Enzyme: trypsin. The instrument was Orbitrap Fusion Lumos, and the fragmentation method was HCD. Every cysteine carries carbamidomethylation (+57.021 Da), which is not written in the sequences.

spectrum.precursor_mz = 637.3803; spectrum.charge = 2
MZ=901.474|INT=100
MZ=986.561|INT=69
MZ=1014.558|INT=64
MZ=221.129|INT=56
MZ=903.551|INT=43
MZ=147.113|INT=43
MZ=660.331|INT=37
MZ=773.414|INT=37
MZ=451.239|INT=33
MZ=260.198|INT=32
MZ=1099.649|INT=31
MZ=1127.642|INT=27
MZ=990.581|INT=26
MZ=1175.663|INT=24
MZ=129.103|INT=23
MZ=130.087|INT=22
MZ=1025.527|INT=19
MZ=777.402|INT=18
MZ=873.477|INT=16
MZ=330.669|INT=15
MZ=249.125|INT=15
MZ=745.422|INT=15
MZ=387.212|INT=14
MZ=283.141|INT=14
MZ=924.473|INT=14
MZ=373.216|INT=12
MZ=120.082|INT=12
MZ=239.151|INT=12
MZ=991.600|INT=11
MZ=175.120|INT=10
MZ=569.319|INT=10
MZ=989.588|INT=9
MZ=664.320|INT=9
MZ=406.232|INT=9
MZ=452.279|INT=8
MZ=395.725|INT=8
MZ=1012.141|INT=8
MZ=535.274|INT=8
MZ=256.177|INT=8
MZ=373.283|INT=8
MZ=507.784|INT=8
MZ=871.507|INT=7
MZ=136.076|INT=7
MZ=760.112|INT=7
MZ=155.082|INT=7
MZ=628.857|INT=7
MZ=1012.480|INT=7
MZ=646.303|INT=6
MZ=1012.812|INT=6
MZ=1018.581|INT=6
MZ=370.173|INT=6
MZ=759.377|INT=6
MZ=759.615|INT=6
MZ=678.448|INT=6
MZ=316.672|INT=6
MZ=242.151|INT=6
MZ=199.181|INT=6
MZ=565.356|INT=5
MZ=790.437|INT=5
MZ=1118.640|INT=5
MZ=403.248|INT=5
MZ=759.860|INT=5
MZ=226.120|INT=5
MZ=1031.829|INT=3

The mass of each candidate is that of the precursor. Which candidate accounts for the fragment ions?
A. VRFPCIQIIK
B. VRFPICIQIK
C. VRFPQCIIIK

It's A: VRFPCIQIIK.

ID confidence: near certain
Assignments: 901.474: b7, 986.561: a8, 1014.558: b8, 147.113: y1, 660.331: b5, 773.414: b6, 451.239: b7++, 260.198: y2, 1099.649: a9, 1127.642: b9, 129.103: y1-H2O, 130.087: y1-NH3, 873.477: a7, 330.669: b5++, 745.422: a6, 387.212: b6++, 120.082: immonium F, 239.151: b2-NH3, 256.177: b2, 373.283: y3, 507.784: b8++, 871.507: y7, 1018.581: y8, 242.151: internal IQ, 403.248: b3